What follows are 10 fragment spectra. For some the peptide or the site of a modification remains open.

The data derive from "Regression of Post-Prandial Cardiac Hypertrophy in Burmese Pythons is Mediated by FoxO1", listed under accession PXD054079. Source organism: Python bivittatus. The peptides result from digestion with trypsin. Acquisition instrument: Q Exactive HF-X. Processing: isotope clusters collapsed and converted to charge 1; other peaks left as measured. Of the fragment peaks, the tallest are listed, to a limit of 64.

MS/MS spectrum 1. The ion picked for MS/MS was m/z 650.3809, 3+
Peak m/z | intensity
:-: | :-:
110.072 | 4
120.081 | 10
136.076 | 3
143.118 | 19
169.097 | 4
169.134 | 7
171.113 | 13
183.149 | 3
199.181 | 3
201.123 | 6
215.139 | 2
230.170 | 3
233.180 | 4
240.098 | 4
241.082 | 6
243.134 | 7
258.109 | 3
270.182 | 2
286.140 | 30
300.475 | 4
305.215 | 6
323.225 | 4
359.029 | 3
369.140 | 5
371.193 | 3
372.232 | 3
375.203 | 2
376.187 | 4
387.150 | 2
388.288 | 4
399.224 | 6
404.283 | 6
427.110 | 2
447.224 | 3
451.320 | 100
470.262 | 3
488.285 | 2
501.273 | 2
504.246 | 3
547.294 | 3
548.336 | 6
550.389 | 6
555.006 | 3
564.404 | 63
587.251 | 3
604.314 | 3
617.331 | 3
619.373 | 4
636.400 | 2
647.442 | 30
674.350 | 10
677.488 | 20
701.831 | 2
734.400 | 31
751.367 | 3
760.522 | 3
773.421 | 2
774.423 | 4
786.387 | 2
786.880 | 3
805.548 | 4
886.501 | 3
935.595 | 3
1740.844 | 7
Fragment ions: 120.081 immonium F, 143.118 a2, 171.113 b2, 215.139 int. IE-CO, 240.098 int. EQ-H2O, 243.134 int. IE, 258.109 int. EQ, 270.182 int. GVI, 286.140 b3, 305.215 whole tag, 369.140 int. EEQ-H2O, 371.193 int. EQL, 375.203 int. FAGV, 376.187 int. DLF, 387.150 int. EEQ, 399.224 b4, 447.224 int. DLFA, 451.320 y1, 564.404 y2, 617.331 b6, 674.350 b7, 677.488 y3, 773.421 b8, 805.548 y4, 886.501 b9
Leading candidate: AVDLFAGVIEEQLLK(tmtpro)
How sure: almost certain
Alternatives: none close
Modified residues: a TMTpro tag on K15 | Explained intensity: 62% | Cleavages seen: 11 of 14

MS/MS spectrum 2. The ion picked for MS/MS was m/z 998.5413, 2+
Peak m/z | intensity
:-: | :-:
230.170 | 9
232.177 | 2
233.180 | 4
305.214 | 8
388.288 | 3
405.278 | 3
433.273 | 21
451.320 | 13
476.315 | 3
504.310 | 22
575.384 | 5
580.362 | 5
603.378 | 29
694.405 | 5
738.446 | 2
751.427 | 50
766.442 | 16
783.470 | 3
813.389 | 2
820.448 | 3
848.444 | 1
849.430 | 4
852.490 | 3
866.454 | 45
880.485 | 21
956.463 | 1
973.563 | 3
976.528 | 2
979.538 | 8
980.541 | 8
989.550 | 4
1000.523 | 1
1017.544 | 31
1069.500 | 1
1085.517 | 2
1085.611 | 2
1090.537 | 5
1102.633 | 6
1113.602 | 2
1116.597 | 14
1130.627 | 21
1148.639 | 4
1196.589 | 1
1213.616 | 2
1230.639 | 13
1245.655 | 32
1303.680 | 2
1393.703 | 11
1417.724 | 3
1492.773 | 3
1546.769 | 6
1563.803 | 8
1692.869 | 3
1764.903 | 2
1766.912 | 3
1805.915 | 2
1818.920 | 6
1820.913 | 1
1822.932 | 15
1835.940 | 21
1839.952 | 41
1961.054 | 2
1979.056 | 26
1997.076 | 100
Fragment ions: 305.214 whole tag, 405.278 a1, 433.273 b1, 451.320 y1, 476.315 a2, 504.310 b2, 575.384 a3, 580.362 y2, 603.378 b3, 694.405 y3, 738.446 a4, 751.427 y4, 766.442 b4, 848.444 y5-H2O, 849.430 y5-NH3, 852.490 a5, 866.454 y5, 880.485 b5, 979.538 y6, 980.541 y6 13C, 989.550 a6, 1000.523 b6-NH3, 1017.544 b6, 1102.633 a7, 1113.602 b7-NH3, 1116.597 y7, 1130.627 b7, 1213.616 y8-NH3, 1230.639 y8, 1245.655 b8, 1393.703 y9, 1492.773 y10, 1546.769 y11-NH3, 1563.803 y11
Leading candidate: (tmtpro)-QAVYNHLN(deam)GNEK(tmtpro)
How sure: almost certain
Alternatives: none close
Modified residues: a TMTpro tag on the N-terminus, deamidation on N8 and a TMTpro tag on K12 | Explained intensity: 61% | Cleavages seen: 11 of 11

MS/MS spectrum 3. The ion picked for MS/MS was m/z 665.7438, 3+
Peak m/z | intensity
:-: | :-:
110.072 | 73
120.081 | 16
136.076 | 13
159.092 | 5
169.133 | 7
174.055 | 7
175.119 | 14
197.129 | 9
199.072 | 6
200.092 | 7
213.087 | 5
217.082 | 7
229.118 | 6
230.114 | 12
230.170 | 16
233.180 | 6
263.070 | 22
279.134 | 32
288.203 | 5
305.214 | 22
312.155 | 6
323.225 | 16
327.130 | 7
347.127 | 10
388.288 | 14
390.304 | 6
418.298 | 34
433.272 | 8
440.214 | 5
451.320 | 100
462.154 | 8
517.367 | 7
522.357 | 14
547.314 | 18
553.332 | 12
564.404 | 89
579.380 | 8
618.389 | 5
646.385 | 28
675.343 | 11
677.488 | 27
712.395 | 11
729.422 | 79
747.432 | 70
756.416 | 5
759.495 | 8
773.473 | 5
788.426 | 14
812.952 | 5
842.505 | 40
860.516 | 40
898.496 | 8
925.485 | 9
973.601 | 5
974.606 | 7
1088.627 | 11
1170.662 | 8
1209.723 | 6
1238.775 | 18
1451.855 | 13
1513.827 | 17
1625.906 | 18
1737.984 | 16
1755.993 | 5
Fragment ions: 199.072 int. DT-H2O, 217.082 int. DT, 229.118 int. LD, 230.114 int. TQ, 305.214 whole tag, 433.272 b1, 451.320 y1, 547.314 b2, 564.404 y2, 618.389 a3, 646.385 b3, 677.488 y3, 729.422 b4-H2O, 747.432 b4, 842.505 b5-H2O, 860.516 b5, 973.601 b6, 974.606 b6 13C, 1088.627 b7
Leading candidate: (tmtpro)-QNVTILDTQILK(tmtpro) as its M+1 isotope
How sure: almost certain
Alternatives: none close
Modified residues: a TMTpro tag on the N-terminus and a TMTpro tag on K12 | Explained intensity: 51% | Cleavages seen: 10 of 11

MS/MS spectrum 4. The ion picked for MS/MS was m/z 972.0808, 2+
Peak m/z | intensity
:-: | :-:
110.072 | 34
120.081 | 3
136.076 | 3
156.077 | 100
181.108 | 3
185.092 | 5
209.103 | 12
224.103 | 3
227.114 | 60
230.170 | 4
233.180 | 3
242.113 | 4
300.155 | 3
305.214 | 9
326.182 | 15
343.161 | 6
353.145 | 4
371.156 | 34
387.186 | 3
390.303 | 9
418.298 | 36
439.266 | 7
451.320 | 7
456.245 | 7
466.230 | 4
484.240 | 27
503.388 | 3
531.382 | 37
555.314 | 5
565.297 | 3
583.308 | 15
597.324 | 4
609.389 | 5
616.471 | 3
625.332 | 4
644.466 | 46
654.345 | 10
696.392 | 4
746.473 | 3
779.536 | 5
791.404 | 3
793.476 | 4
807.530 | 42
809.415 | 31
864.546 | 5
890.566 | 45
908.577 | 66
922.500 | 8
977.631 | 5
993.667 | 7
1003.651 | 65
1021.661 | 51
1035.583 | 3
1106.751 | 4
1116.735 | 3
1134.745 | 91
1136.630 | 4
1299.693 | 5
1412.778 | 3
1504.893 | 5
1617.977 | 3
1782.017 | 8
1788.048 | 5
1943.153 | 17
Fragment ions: 110.072 immonium H, 136.076 immonium Y, 156.077 y1, 185.092 int. PS, 209.103 y2-H2O, 224.103 int. PSG-H2O, 227.114 y2, 242.113 int. PSG, 300.155 int. GEL, 305.214 whole tag, 326.182 y3, 371.156 int. PSGE, 387.186 int. SGEL, 390.303 a1, 418.298 b1, 439.266 y4, 484.240 int. PSGEL, 503.388 a2, 531.382 b2, 583.308 int. PSGELV, 616.471 a3, 625.332 y6, 644.466 b3, 779.536 a4, 791.404 y8-H2O, 807.530 b4, 809.415 y8, 890.566 b5-H2O, 908.577 b5, 922.500 y9, 993.667 a6, 1003.651 b6-H2O, 1021.661 b6, 1035.583 y10, 1106.751 a7, 1116.735 b7-H2O, 1134.745 b7, 1136.630 y11, 1299.693 y12, 1412.778 y13, 1504.893 b11, 1617.977 b12, 1943.153 precursor
Leading candidate: (tmtpro)-LLLYTILPSGELVAH
How sure: almost certain
Alternatives: none close
Modified residues: a TMTpro tag on the N-terminus | Explained intensity: 90% | Cleavages seen: 12 of 14 | Cleavage: one end was not made by the enzyme

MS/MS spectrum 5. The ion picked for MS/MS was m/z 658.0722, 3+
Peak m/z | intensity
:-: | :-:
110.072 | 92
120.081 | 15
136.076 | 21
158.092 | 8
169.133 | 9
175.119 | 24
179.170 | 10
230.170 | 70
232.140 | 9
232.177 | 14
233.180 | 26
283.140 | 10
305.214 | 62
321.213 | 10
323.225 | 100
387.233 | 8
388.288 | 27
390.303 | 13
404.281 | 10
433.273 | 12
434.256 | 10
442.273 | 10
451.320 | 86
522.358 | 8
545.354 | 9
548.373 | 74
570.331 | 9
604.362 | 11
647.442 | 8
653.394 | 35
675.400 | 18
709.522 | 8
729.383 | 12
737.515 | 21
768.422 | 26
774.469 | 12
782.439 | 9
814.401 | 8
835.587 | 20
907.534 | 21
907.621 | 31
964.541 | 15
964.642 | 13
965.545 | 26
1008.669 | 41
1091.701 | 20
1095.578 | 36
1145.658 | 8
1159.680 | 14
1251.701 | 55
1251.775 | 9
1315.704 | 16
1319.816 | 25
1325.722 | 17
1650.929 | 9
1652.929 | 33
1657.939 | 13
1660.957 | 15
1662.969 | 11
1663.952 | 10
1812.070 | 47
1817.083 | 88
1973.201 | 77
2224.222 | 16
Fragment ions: 305.214 whole tag, 451.320 y1, 653.394 y2, 709.522 a1, 737.515 b1, 768.422 y3, 907.621 b3, 964.541 y5, 1008.669 b4, 1319.816 b7
Leading candidate: (tmtpro)-K(tmtpro)VATPVDW(ox)K(tmtpro)
How sure: highly likely
Alternatives: none close
Modified residues: a TMTpro tag on the N-terminus, a TMTpro tag on K1, oxidation on W8 and a TMTpro tag on K9 | Explained intensity: 22% | Cleavages seen: 6 of 8

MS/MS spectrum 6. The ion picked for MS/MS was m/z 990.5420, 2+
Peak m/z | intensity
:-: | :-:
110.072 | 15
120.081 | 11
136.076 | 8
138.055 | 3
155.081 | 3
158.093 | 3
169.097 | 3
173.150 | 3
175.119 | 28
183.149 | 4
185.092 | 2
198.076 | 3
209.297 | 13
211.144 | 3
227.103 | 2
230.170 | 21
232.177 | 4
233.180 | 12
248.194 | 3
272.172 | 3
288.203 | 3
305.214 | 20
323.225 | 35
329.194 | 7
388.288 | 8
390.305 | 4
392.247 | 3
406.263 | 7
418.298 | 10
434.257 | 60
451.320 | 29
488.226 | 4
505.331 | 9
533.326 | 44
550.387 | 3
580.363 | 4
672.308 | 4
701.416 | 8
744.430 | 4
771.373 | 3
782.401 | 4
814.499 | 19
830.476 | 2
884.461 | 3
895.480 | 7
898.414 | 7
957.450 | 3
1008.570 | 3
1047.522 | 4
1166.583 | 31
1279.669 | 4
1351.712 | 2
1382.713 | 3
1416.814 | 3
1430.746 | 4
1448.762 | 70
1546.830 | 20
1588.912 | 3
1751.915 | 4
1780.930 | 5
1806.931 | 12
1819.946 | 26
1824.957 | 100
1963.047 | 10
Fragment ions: 120.081 immonium F, 158.093 y1-NH3, 175.119 y1, 305.214 whole tag, 406.263 a1, 434.257 b1, 488.226 y3-H2O, 505.331 a2, 533.326 b2, 701.416 b4, 814.499 b5, 1166.583 y9, 1279.669 y10, 1546.830 y13
Leading candidate: (tmtpro)-EVPALPITTTFW(ox)ER
How sure: less likely
Alternatives: (tmtpro)-EVPALP(ox)ITTTFWER [less likely]

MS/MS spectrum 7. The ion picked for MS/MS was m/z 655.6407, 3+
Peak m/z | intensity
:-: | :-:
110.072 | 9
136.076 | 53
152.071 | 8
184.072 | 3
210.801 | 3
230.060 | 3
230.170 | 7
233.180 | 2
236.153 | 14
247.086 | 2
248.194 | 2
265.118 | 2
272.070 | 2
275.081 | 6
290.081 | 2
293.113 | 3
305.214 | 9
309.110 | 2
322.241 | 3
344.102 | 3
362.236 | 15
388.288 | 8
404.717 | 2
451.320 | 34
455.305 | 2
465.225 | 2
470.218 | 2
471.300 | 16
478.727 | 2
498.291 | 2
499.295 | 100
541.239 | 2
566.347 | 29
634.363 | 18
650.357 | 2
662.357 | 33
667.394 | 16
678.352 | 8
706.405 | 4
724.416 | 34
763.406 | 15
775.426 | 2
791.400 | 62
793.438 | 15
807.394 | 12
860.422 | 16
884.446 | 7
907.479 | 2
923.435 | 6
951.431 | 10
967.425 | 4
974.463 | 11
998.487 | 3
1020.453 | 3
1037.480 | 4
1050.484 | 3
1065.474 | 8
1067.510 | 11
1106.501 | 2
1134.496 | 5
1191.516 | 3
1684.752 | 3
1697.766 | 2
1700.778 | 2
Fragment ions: none made
Leading candidate: unassigned

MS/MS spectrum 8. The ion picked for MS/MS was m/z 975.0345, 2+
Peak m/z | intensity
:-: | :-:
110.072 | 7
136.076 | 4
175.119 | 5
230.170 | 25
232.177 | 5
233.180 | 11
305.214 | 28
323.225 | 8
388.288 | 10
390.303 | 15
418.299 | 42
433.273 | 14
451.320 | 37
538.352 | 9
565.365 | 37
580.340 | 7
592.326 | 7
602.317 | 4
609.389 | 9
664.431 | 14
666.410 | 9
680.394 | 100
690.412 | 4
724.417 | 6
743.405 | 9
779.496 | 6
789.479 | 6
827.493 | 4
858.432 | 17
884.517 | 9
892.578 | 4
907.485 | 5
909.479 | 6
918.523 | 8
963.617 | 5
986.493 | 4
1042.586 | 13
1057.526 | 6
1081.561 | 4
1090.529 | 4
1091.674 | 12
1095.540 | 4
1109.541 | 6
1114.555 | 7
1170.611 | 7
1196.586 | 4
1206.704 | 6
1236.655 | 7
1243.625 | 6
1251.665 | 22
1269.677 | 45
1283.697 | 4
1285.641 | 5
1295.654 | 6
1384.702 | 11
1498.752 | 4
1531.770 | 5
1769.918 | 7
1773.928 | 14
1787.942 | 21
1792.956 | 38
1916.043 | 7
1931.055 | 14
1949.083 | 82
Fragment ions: 136.076 immonium Y, 305.214 whole tag, 390.303 a1, 418.299 b1, 451.320 y1, 565.365 b2, 664.431 y3, 680.394 b3, 827.493 y4, 884.517 y5, 907.485 b5, 1042.586 y7, 1251.665 y9-H2O, 1269.677 y9, 1285.641 b9, 1384.702 b10, 1498.752 b11, 1531.770 y11
Leading candidate: (tmtpro)-LFDP(ox)NGTGYVNK(tmtpro)
How sure: more likely than not
Alternatives: none close

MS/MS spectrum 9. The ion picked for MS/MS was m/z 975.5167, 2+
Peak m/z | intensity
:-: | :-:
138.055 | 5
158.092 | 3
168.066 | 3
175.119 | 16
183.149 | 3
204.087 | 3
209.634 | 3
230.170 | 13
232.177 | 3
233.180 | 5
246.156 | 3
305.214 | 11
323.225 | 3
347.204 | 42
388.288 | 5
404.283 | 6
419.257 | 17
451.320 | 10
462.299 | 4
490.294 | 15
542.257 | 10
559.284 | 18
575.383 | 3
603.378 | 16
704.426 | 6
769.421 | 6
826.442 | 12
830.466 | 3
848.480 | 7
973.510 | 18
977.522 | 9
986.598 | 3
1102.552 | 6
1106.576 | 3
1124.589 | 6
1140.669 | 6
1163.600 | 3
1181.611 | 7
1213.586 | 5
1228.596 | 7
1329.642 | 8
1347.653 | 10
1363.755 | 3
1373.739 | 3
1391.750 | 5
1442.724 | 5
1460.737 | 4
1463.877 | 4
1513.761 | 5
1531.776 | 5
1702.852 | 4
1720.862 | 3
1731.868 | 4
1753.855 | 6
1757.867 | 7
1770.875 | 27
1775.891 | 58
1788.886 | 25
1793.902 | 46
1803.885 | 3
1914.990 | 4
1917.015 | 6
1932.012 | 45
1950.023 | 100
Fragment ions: none made
Leading candidate: no peptide assigned

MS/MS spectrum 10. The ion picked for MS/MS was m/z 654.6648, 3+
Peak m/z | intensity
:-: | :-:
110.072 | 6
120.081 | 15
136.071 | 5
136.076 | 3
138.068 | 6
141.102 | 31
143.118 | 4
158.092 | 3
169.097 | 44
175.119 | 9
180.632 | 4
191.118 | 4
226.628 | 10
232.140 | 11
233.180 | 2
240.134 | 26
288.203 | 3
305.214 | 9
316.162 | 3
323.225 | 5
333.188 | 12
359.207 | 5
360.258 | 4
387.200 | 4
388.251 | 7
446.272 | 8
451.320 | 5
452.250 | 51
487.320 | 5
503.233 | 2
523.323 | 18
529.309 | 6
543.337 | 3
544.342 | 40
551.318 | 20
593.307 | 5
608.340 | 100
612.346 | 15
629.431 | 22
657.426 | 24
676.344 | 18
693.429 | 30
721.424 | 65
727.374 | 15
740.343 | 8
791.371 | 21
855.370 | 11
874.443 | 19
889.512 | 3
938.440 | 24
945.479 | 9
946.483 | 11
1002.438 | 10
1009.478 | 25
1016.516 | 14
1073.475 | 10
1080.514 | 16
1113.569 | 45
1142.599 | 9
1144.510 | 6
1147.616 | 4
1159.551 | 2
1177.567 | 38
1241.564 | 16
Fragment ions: 120.081 immonium F, 158.092 y1-NH3, 175.119 y1, 232.140 y2, 240.134 int. PAA, 305.214 whole tag, 316.162 y3-NH3, 333.188 y3, 387.200 int. PAAF, 446.272 y4, 452.250 b1, 487.320 b2-CH4SO, 523.323 a2, 544.342 b3-CH4SO, 551.318 b2, 608.340 b3, 657.426 b4-CH4SO, 693.429 a4, 721.424 b4, 740.343 y6, 855.370 y7, 889.512 b6, 1002.438 y8, 1073.475 y9, 1144.510 y10, 1241.564 y11
Leading candidate: (tmtpro)-M(ox)VGIPAAFDM(diox)MLTGR
How sure: about even
Alternatives: (tmtpro)-M(ox)VGIPAAFDMM(diox)LTGR [about even]